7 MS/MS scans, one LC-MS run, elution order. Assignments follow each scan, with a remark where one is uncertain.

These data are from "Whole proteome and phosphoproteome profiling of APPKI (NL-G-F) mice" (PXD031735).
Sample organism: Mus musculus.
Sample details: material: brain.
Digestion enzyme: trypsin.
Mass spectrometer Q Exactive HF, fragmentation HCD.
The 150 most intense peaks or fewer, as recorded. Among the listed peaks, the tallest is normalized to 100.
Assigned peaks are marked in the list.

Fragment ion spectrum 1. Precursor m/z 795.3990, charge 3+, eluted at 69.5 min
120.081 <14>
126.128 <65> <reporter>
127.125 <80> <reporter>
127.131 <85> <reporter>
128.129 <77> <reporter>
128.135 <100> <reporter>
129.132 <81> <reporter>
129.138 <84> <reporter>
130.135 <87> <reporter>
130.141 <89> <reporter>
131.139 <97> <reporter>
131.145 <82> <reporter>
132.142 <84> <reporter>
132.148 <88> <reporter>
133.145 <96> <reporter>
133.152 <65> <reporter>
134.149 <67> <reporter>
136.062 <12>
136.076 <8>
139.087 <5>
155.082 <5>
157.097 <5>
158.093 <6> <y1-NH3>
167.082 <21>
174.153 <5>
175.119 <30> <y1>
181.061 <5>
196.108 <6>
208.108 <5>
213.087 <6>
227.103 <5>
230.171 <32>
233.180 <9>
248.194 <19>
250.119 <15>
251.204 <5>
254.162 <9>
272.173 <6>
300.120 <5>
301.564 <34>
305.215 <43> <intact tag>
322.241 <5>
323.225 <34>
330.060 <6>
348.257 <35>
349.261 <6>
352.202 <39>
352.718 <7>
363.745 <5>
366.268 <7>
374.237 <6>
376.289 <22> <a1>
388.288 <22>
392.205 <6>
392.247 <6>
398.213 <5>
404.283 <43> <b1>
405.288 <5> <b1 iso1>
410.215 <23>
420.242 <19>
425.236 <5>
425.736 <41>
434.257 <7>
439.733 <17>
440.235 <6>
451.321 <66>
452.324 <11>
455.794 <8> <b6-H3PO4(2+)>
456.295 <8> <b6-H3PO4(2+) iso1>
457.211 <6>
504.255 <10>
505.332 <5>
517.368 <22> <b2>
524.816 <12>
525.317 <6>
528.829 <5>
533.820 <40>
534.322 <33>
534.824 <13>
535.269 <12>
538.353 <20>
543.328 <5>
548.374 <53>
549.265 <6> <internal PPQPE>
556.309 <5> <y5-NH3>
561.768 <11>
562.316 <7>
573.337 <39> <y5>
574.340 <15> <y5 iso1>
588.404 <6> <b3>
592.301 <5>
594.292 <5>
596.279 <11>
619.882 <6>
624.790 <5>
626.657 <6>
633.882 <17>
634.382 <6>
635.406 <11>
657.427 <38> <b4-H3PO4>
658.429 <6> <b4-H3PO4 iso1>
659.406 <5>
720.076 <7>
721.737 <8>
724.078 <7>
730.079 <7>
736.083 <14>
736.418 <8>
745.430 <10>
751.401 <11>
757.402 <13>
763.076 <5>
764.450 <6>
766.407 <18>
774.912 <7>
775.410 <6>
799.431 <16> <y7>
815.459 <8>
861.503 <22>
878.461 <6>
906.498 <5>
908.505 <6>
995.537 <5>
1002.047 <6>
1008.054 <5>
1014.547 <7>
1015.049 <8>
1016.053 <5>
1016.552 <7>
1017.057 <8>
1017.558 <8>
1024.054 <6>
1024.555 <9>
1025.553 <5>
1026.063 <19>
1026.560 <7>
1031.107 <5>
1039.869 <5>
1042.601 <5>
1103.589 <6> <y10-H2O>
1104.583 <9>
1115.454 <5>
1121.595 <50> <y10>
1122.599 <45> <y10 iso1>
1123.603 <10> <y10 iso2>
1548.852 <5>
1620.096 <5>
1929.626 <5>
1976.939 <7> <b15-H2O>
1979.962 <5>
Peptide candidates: {"[TMTpro]-VLAS[Phospho]PRSS[Phospho]PPQPEPSTLR via the M+1 peak": "probable", "[TMTpro]-VLAS[Phospho]PRS[Phospho]SPPQPEPSTLR via the M+1 peak": "unlikely"}
The site of the modification is ambiguous.
Modified residues: a TMTpro tag on the N-terminus, phosphorylation on S4 and phosphorylation on S8
Elemental formula: C91[13C]7H166N26[15N]2O36P2
Bond coverage: 7 of 17
From protein: Zinc finger and SCAN domain containing 18 (Zscan18, E9PUD6)
Residues: 7-24
Residues the ladder does not order: S4-S8, P9-Q11, P12-E13, P14-L17

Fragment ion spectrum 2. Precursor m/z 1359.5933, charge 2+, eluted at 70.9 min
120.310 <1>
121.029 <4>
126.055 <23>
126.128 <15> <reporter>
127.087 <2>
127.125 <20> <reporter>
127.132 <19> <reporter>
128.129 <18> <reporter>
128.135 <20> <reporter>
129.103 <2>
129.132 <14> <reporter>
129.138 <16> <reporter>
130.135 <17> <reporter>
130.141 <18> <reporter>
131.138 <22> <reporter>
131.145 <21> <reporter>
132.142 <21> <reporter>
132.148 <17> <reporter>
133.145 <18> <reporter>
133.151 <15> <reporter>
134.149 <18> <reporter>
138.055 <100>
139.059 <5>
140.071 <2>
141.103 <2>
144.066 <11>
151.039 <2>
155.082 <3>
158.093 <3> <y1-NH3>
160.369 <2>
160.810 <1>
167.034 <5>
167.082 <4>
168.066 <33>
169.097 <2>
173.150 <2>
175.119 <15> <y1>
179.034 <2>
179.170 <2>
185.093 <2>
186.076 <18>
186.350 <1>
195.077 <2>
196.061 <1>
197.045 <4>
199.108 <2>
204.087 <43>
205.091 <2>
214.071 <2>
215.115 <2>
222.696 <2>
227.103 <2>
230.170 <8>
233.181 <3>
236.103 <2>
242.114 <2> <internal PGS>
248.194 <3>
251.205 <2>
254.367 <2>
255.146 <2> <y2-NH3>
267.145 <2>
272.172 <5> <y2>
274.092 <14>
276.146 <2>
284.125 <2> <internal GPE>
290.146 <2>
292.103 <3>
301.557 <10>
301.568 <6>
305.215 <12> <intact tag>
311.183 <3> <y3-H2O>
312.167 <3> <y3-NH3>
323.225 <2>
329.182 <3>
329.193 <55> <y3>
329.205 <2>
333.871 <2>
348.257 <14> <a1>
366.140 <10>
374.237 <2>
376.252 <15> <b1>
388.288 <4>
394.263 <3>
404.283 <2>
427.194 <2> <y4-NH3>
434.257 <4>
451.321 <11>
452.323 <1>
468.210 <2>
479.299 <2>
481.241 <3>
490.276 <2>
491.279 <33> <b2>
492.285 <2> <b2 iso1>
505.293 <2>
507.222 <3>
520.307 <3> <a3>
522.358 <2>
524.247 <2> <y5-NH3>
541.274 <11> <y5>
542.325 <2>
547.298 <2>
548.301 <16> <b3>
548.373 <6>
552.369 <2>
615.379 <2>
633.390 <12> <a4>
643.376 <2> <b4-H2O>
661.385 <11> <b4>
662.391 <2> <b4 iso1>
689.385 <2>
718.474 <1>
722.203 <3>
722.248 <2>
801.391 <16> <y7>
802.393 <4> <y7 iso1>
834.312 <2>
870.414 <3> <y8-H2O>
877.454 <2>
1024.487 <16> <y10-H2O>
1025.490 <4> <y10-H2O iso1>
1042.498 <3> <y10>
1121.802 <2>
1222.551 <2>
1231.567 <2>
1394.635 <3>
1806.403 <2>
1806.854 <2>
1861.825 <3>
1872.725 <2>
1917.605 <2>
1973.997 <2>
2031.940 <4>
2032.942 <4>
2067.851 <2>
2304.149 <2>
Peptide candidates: {"[TMTpro]-AN[Deamidated]GLPS[Phospho]GPET[Phospho]ASEPGSPYPDGPR": "probable"}
Modified residues: a TMTpro tag on the N-terminus, deamidation on N2, phosphorylation on S6 and phosphorylation on T10
Elemental formula: C104[13C]7H171N27[15N]2O46P2
Bond coverage: 10 of 22
From protein: Pleckstrin homology domain-containing family A member 6 (Plekha6, Q7TQG1)
Residues: 236-258
Residues the ladder does not order: P5-E13, P14-S16, P17-Y18, P19-D20

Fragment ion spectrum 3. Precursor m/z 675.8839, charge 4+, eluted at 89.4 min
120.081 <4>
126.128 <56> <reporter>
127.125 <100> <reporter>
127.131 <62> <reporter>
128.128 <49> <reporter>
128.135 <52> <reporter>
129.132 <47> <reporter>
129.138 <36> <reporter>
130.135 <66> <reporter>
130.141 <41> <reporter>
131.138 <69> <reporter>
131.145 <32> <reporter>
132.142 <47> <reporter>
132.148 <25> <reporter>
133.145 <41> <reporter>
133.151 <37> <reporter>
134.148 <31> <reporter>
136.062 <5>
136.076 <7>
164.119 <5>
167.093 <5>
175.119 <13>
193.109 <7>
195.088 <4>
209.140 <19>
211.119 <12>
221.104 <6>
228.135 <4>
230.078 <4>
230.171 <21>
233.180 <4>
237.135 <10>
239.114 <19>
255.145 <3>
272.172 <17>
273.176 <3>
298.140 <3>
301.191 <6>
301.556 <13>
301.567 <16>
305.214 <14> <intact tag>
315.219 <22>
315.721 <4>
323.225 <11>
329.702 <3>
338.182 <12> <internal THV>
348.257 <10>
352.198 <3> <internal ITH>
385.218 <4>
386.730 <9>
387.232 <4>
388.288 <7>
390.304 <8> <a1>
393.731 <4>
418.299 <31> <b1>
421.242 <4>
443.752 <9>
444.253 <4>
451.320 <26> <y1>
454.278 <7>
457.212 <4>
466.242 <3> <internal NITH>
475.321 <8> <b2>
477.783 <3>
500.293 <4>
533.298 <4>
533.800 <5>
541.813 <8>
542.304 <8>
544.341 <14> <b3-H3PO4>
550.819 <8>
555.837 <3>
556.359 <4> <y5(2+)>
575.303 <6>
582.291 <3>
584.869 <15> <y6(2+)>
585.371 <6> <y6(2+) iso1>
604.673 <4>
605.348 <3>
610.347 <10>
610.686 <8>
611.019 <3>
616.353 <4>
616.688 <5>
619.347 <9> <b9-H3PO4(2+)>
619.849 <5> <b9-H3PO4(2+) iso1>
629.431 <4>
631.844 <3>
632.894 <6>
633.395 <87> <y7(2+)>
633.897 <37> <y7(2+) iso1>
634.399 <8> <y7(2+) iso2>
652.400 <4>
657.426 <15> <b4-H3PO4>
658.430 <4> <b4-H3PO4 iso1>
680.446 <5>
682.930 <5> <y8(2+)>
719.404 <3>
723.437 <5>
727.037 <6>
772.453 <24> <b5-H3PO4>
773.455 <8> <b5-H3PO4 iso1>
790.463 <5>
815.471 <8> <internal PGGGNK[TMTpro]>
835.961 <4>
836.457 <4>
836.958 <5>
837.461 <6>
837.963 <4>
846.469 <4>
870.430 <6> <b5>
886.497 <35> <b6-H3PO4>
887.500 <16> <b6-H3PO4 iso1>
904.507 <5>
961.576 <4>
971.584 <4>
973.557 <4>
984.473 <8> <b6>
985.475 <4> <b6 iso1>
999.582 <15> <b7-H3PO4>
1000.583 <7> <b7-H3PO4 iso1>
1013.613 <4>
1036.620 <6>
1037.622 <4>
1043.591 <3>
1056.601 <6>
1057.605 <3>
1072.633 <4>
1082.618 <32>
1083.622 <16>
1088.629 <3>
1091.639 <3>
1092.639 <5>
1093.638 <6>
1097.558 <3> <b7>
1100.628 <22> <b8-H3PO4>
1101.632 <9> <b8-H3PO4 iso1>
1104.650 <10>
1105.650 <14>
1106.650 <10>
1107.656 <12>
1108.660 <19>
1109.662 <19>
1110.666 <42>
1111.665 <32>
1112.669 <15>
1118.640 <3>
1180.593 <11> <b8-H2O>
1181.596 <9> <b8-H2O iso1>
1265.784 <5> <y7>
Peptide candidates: {"[TMTpro]-IGS[Phospho]LDNITHVPGGGNK[TMTpro]K[TMTpro] via the M+1 peak": "confident"}
Modified residues: a TMTpro tag on the N-terminus, phosphorylation on S3, a TMTpro tag on K16 and a TMTpro tag on K17
Elemental formula: C97[13C]21H199N26[15N]6O36P
Bond coverage: 10 of 16
From protein: Microtubule-associated protein tau (Mapt, P10637)
Residues: 646-662
Residues the ladder does not order: S3-D5, T8-H9, G13-K16

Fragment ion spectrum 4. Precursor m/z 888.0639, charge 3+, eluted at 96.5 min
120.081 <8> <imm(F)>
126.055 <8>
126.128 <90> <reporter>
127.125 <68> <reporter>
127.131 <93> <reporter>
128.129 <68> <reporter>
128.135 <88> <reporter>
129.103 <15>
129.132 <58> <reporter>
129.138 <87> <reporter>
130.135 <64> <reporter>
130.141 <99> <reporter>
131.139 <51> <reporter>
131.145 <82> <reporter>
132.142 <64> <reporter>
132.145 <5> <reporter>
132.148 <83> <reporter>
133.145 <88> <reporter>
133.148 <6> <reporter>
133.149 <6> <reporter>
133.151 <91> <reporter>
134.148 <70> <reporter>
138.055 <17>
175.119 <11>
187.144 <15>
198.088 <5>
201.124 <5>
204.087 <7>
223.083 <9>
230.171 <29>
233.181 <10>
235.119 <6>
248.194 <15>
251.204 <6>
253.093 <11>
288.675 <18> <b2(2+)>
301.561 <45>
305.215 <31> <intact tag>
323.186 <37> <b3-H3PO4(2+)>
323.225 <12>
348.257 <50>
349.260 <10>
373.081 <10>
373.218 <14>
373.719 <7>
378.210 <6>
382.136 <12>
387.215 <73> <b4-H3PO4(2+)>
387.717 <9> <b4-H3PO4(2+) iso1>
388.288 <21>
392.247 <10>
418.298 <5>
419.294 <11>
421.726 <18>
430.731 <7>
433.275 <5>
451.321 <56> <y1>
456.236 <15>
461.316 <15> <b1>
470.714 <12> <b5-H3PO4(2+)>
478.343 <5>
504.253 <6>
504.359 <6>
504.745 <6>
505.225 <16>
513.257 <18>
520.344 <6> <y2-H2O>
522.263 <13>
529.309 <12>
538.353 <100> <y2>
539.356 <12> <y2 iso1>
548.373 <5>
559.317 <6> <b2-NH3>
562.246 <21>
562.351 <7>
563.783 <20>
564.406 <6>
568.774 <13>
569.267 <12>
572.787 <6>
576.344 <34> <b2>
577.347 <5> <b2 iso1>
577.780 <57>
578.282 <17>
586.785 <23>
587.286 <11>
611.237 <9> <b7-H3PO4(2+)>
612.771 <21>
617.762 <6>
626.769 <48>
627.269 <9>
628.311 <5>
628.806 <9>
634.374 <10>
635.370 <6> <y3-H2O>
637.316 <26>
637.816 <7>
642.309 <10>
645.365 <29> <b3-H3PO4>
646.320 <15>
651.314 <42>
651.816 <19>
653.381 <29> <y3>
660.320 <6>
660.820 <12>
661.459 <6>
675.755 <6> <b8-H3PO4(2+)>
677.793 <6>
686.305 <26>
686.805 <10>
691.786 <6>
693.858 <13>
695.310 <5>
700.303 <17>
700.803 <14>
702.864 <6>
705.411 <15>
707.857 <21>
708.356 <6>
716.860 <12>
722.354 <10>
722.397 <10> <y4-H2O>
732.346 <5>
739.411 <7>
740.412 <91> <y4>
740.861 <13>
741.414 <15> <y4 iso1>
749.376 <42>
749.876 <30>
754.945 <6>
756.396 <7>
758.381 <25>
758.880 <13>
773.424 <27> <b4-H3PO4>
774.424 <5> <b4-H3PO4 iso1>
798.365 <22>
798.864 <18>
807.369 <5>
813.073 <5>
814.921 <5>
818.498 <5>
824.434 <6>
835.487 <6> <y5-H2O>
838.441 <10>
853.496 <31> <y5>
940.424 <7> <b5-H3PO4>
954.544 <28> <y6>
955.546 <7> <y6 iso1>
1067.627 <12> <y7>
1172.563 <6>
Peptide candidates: {"[TMTpro]-RDS[Phospho]QS[Phospho]S[Phospho]NEFLTISDSK[TMTpro]": "confident"}
Modified residues: a TMTpro tag on the N-terminus, phosphorylation on S3, phosphorylation on S5, phosphorylation on S6 and a TMTpro tag on K16
Elemental formula: C90[13C]14H173N24[15N]4O46P3
Bond coverage: 9 of 15
From protein: BMP-2-inducible protein kinase (Bmp2k, Q91Z96)
Residues: 1008-1023
Residues the ladder does not order: S3-F9

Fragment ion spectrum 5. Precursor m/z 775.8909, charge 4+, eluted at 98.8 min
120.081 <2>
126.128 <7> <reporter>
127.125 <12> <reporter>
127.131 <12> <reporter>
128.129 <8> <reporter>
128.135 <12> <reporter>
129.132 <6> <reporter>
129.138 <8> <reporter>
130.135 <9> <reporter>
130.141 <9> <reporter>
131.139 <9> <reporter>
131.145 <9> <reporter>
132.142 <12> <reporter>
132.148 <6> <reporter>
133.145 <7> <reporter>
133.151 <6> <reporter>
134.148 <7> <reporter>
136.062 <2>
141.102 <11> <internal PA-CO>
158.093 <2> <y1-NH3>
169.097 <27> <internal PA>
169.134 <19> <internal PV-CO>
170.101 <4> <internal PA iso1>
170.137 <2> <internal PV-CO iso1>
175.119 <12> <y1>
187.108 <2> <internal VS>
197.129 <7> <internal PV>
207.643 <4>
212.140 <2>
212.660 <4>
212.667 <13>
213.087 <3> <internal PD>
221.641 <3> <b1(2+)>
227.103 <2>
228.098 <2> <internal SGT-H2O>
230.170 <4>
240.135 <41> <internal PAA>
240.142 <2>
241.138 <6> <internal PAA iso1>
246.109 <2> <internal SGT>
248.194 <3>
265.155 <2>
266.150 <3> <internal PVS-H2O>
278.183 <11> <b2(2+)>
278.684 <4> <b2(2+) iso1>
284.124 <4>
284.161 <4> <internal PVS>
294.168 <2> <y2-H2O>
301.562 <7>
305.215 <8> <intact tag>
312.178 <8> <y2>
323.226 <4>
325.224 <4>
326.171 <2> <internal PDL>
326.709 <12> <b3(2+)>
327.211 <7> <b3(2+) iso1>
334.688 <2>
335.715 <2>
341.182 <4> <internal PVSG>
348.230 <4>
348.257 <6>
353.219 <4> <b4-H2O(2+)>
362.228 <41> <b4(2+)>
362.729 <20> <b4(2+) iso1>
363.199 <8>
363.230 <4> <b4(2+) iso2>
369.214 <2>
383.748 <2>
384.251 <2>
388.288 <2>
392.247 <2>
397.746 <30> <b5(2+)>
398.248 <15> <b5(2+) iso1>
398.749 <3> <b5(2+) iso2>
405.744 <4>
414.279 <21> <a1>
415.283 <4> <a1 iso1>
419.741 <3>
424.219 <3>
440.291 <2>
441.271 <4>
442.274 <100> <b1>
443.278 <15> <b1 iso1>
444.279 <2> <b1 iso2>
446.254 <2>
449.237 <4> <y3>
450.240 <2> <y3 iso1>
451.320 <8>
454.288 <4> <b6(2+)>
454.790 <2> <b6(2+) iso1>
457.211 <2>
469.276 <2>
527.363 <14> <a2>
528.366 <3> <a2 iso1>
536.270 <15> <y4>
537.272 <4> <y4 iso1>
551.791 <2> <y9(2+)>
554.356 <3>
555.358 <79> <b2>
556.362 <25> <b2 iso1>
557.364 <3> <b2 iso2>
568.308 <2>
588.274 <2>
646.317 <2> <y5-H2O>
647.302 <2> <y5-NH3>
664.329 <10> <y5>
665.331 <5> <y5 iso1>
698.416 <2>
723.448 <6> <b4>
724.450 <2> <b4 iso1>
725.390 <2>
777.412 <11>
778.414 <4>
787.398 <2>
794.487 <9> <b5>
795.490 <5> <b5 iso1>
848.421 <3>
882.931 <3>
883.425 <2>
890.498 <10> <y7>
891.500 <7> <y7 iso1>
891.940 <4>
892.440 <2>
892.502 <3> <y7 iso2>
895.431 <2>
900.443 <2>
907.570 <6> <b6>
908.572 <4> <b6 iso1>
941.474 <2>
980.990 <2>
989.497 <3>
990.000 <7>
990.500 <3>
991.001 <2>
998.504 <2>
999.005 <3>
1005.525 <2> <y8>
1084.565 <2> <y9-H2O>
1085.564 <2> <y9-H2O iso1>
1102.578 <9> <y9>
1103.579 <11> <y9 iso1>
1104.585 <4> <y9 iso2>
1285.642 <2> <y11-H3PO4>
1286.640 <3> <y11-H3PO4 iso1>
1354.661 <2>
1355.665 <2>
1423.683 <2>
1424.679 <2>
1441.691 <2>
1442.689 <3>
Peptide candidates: {"[TMTpro]-HIPAALPVSGTLSS[Phospho]S[Phospho]NPDLLQSHHR via the M+2 peak": "unlikely", "[TMTpro]-HIPAALPVS[Phospho]GTLSSS[Phospho]NPDLLQSHHR via the M+2 peak": "unlikely", "[TMTpro]-HIPAALPVS[Phospho]GTLSS[Phospho]SNPDLLQSHHR via the M+2 peak": "unlikely", "[TMTpro]-HIPAALPVS[Phospho]GTLS[Phospho]SSNPDLLQSHHR via the M+2 peak": "unlikely"}
The site of the modification is ambiguous.

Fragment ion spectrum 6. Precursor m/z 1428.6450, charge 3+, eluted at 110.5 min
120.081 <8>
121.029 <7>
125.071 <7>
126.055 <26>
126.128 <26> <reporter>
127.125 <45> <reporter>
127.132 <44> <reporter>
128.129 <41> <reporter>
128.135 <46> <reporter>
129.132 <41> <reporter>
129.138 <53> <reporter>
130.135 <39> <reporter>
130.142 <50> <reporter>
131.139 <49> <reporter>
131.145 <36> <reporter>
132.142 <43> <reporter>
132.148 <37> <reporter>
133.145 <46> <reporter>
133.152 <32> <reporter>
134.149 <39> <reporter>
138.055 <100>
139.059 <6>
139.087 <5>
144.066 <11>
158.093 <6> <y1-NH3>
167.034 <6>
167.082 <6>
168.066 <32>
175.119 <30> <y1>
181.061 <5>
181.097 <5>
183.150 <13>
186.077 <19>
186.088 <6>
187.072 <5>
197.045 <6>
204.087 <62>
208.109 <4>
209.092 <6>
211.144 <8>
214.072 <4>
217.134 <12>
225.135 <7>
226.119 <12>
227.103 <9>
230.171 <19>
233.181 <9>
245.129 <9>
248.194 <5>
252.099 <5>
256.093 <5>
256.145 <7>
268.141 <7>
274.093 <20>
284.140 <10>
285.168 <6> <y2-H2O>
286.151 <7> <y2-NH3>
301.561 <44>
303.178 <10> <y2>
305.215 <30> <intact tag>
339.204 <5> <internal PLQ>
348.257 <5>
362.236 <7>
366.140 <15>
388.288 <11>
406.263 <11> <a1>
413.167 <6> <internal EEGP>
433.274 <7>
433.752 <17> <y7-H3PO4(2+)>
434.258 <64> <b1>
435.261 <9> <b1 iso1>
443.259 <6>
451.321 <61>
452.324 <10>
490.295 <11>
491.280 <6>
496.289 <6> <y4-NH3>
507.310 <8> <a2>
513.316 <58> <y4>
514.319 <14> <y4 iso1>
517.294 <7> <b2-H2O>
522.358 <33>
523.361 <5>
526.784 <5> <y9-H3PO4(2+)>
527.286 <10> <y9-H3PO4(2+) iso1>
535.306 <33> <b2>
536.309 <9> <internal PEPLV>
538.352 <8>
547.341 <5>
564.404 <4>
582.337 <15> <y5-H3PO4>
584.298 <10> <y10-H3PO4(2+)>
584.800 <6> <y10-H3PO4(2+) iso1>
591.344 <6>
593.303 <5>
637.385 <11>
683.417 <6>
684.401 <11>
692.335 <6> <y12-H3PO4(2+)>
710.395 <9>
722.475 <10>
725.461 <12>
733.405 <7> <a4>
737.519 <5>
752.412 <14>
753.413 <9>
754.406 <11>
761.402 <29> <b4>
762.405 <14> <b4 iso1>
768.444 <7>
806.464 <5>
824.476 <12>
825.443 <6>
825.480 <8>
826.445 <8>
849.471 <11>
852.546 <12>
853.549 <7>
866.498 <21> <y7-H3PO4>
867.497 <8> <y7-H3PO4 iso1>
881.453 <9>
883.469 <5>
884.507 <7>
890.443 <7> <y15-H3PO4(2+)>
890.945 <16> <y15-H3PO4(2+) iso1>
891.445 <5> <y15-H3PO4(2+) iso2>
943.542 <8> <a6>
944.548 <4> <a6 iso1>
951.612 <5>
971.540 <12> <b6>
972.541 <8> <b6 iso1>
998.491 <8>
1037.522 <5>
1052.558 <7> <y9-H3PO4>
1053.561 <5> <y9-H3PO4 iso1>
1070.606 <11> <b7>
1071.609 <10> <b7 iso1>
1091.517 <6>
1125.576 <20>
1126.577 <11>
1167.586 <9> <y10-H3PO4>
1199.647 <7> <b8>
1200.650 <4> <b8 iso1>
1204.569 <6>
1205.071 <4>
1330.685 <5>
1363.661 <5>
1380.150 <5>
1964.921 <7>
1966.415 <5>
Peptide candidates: {"[TMTpro]-ETPEPLVEEGPQS[Phospho]PEGESQPWLTDDADQRS[Phospho]PLQR via the M+2 peak": "possible", "[TMTpro]-ETPEPLVEEGPQSPEGES[Phospho]QPWLTDDADQRS[Phospho]PLQR via the M+2 peak": "unlikely"}
The site of the modification is ambiguous.
From protein: Capping protein-inhibiting regulator of actin dynamics (Cracd, Q5PR69)
Residues: 481-514

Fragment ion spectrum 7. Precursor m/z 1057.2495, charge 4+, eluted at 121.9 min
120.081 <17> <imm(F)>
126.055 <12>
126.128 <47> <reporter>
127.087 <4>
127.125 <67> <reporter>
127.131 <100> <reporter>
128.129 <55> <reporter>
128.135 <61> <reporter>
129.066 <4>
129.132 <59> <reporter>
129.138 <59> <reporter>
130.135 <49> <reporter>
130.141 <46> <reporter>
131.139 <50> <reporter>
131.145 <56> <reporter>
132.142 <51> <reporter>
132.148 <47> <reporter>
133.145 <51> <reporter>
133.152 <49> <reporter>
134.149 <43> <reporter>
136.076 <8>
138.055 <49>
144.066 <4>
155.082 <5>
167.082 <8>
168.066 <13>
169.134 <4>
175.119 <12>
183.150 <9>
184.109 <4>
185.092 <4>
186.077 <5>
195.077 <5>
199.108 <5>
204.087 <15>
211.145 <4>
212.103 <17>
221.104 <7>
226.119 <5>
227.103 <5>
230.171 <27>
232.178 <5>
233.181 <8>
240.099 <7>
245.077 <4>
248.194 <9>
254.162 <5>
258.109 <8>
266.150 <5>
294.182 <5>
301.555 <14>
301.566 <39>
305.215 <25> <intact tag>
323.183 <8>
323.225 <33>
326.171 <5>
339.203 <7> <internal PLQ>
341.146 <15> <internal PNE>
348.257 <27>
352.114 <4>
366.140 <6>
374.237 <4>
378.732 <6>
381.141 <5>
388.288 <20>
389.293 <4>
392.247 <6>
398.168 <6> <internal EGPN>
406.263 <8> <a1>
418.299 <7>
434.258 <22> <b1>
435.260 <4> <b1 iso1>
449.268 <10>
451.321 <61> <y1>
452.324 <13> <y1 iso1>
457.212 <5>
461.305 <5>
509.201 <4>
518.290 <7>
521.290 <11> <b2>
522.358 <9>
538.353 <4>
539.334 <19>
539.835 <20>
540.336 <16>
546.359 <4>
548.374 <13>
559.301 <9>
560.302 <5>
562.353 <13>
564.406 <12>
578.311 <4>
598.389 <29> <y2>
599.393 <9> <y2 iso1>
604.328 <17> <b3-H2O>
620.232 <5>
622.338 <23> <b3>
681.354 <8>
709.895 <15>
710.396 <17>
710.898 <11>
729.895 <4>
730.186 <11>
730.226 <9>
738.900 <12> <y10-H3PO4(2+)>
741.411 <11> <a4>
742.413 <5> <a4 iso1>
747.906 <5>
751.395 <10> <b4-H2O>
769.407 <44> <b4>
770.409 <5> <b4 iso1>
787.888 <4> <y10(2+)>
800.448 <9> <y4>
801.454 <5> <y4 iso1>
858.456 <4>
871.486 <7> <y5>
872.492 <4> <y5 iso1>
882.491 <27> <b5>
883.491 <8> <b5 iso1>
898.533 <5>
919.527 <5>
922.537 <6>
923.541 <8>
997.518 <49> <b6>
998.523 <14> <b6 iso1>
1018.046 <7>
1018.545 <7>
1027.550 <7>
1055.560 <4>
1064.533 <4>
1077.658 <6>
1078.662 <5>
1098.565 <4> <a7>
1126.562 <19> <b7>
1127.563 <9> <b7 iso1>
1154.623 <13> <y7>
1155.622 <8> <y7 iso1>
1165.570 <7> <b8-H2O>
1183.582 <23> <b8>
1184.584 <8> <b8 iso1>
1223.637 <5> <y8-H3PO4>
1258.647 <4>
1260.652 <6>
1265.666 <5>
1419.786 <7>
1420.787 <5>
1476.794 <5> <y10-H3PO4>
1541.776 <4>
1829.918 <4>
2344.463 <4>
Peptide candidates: {"[TMTpro]-ESTFLDEGPNEQEITPLQHT[Phospho]PRS[Phospho]PWASDFK[TMTpro] via the M+1 peak": "possible", "[TMTpro]-ESTFLDEGPNEQEIT[Phospho]PLQHTPRS[Phospho]PWASDFK[TMTpro] via the M+1 peak": "possible"}
The site of the modification is ambiguous.
From protein: Microtubule-associated protein 1A (Map1a, Q9QYR6)
Residues: 1698-1727